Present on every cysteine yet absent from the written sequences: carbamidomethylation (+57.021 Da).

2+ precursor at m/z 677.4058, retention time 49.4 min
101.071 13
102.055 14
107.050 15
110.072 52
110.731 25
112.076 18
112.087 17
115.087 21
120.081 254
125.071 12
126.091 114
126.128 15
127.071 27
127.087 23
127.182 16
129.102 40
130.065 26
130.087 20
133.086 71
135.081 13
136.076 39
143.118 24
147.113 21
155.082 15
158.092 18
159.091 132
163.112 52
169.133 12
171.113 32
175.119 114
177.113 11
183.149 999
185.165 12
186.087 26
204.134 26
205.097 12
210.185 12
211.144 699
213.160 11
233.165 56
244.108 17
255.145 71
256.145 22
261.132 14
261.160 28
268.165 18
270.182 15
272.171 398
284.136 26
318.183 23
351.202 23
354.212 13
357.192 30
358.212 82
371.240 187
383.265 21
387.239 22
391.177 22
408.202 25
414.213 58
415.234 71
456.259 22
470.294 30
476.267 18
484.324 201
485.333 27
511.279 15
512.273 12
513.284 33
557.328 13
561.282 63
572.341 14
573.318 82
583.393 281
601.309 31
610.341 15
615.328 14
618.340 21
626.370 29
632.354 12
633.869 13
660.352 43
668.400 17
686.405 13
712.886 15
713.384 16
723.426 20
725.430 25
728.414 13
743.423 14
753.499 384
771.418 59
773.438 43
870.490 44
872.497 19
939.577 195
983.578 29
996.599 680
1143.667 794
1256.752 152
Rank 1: PLFGWK(+42.01)VLVPR, very strong
PTMs: acetylation on K6 | Formula: C68H104N16O13 | Matched intensity: 85% | Bond coverage: 10 of 10 | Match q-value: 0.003 | Precursor neutral mass: 1352.797 Da
Annotated peaks: 183.149 [a2], 1143.667 [y9], 211.144 [b2], 996.599 [y8], 272.171 [y2], 753.499 [y6], 583.393 [y5], 120.081 [imm(F)], 484.324 [y4], 939.577 [y7], 371.240 [y3], 1256.752 [y10], 159.091 [imm(W)], 175.119 [y1], 126.091 [imm(K(ac)-NH3)], 573.318 [a5], 358.212 [b3], 255.145 [y2-NH3], 415.234 [b4], 561.282 [FGWK(+42.01) internal], 771.418 [b6], 414.213 [GWK(+42.01) internal], 233.165 [LF-CO internal], 870.490 [b7], 513.284 [GWK(+42.01)V internal], 601.309 [b5], 357.192 [WK(+42.01) internal], 470.294 [y7++], 983.578 [b8], 261.160 [LF internal], 143.118 [imm(K(ac))], 318.183 [LFG internal], 387.239 [a4], 391.177 [FGW internal], 456.259 [WK(+42.01)V internal], 383.265 [K(+42.01)VL internal], 158.092 [y1-NH3], 668.400 [prec-H2O++], 244.108 [GW internal], 112.087 [imm(R-NH3)], 270.182 [K(+42.01)V internal], 743.423 [a6], 572.341 [y9++], 354.212 [y3-NH3], 185.165 [VL-CO internal], 205.097 [FG internal], 213.160 [VL internal]

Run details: Taxon: Streptomyces coelicolor. Sample conditions: strain: M145; material: mycelium cells; medium: TSB with 50 mM glucose; time: log phase, 2 days. Digestion of the proteins employed trypsin. Acquired on Q Exactive HF-X with HCD.